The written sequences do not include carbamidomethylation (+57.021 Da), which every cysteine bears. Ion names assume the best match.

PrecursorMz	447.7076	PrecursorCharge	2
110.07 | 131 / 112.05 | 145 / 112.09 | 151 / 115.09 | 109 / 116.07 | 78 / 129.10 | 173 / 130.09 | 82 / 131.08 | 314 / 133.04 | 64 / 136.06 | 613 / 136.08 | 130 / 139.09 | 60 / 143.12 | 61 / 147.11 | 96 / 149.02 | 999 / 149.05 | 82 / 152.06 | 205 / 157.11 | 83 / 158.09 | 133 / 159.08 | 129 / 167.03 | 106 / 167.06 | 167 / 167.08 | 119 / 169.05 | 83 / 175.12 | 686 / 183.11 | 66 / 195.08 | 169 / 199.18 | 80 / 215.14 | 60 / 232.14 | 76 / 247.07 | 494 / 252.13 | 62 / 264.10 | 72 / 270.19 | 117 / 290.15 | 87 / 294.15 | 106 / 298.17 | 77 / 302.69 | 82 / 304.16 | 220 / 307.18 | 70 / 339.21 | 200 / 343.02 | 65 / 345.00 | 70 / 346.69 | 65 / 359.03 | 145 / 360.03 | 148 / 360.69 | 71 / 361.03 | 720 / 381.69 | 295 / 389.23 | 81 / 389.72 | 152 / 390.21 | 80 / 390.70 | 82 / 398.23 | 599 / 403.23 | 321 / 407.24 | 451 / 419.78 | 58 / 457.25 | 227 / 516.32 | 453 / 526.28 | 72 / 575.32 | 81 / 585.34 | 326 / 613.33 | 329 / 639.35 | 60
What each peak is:
112.09 imm. R-NH3
157.11 y1-H2O+
158.09 y1-NH3+
175.12 y1+
195.08 b2-NH3+
304.16 y2+
403.23 y3+
516.32 y4+
585.34 y5-H3PO4+
Assignment: NPS[Phospho]IVER (very high)
Modifications: phosphorylation on S3
Calculated monoisotopic mass: 893.4008 Da
Mass error: -0.2 ppm
Share of listed intensity explained: 21%
Protein match: Stress response protein nst1 (nst1, Q7S8V3)
Neutral mass: 893.401 Da
Residues whose order the peaks leave open: N1-S3

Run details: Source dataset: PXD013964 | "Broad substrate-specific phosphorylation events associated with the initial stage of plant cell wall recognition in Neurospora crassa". The origin of the sample is Neurospora crassa. Enzyme: trypsin. The measurements were made on Q Exactive.